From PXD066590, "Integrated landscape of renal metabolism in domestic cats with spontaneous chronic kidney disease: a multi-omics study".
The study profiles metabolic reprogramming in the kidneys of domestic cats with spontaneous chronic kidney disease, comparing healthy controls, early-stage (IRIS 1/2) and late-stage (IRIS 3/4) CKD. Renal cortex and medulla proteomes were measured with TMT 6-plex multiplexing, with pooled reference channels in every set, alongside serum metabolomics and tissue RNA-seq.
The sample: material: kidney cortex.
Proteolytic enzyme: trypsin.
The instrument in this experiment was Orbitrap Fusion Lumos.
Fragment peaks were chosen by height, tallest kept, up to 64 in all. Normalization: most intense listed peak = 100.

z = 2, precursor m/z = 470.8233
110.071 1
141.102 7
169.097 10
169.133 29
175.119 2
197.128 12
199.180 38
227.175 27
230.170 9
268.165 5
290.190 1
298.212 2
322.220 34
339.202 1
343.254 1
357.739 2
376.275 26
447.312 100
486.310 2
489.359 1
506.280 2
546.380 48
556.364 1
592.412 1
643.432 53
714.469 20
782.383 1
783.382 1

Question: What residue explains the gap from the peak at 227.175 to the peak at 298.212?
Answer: Delta = 71.037; match: alanine (A) (residue mass 71.037).

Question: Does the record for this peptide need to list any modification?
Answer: Yes. To be listed: a TMT 6/10/11-plex tag on K7.

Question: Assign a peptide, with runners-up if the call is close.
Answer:
- LIAPVAK[+229.1629], very high, 98%

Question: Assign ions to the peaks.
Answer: int(AP-CO) = 141.102; int(AP) = 169.097; int(PV-CO) = 169.133; int(PV) = 197.128; a2 = 199.180; b2 = 227.175; cleaved tag = 230.170; int(APV) = 268.165; b3 = 298.212; y4(2+) = 322.220; int(APVA) = 339.202; y5(2+) = 357.739; y1 = 376.275; y2 = 447.312; y3 = 546.380; y4 = 643.432; y5 = 714.469

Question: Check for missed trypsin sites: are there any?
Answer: No missed sites.

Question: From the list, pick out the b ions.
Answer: b2 and b3.

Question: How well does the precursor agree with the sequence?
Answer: From the calculated m/z, 470.8233, an error of +0.1 ppm follows.